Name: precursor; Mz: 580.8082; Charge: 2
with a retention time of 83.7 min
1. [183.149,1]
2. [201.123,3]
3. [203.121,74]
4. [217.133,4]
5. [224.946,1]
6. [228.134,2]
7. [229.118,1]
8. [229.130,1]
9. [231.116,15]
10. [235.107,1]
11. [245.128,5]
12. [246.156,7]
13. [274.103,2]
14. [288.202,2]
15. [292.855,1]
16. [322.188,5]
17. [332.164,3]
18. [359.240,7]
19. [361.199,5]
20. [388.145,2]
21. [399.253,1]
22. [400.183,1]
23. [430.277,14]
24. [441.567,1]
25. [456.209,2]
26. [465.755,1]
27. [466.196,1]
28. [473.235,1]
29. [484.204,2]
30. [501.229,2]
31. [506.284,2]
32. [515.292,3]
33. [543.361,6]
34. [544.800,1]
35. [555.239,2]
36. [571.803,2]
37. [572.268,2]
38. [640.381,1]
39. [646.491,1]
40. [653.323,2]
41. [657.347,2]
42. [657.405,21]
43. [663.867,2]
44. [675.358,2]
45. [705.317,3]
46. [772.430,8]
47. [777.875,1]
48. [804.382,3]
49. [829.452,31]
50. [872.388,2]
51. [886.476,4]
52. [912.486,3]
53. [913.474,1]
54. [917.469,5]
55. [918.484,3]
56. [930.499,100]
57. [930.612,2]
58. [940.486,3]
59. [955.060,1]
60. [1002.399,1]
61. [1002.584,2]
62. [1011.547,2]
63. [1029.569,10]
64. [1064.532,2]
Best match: MVTGDNLAIAR
How sure: high
PTMs: none
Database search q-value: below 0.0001
Source protein: Proton transporting ATPase, E1-E2 family (CT1683, Q8KBU9)
Organism: Chlorobaculum tepidum
Observed mass: 1159.602 Da
Annotation: 201.123 = internal VT; 203.121 = a2; 228.134 = internal NL; 229.130 = y2-NH3; 231.116 = b2; 246.156 = y2; 274.103 = internal TGD; 332.164 = b3; 359.240 = y3; 388.145 = internal TGDN; 400.183 = internal GDNL; 430.277 = y4; 465.755 = y9++; 506.284 = y10-H2O++; 515.292 = y10++; 543.361 = y5; 571.803 = precursor-H2O++; 640.381 = y6-NH3; 657.405 = y6; 772.430 = y7; 829.452 = y8; 912.486 = y9-H2O; 913.474 = y9-NH3; 930.499 = y9; 1029.569 = y10
Probable co-eluting peptide: PFIVNTDAER (2+), giving 245.128 = b2; 705.317 = y6; 804.382 = y7; 917.469 = y8; 1064.532 = y9

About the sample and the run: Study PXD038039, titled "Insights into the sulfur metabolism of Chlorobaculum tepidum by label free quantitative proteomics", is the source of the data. The sample comes from Chlorobaculum tepidum TLS. Sample conditions: material: whole cell lysate; time: 40 hours post incubation. The protein sample was treated with trypsin for digestion. Frag. method: HCD.